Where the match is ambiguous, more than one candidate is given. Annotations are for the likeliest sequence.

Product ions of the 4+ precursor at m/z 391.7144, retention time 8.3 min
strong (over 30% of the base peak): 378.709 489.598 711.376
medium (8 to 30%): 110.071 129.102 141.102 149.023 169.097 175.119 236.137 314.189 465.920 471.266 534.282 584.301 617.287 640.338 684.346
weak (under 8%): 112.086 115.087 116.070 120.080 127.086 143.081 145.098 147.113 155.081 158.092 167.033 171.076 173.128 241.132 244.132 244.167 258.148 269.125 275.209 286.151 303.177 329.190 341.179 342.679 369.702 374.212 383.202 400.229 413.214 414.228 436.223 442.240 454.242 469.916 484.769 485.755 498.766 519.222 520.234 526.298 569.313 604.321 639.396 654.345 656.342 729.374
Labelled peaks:
112.086,R-NH3 immonium
115.087,AA-CO internal
141.102,a2
143.081,AA internal
158.092,y1-NH3
169.097,b2
175.119,y1
236.137,y5 2+
286.151,y3-NH3
303.177,y3
314.189,y6 2+
329.190,ATR internal
341.179,b4
369.702,y7-H2O 2+
374.212,y4
378.709,y7 2+
383.202,ERP internal
400.229,AATR internal
436.223,y8 2+
442.240,y12 3+
454.242,y5-NH3
465.920,y13 3+
471.266,y5
485.755,y9 2+
489.598,y14 3+
534.282,y10 2+
654.345,y12-NH3 2+
Sequence: PAATRPVDERPAAGR - 0.99
Bond coverage: 13 of 14; From protein: Collagen alpha-3(VI) chain (COL6A3, E1BB91); Protein's organism: Bos taurus

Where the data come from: Origin (species): Bos taurus. Sample conditions: strain: Holstein; material: rumen epithelium. The sample was digested using trypsin. Fragmentation was carried out by HCD, with Q Exactive HF as the instrument.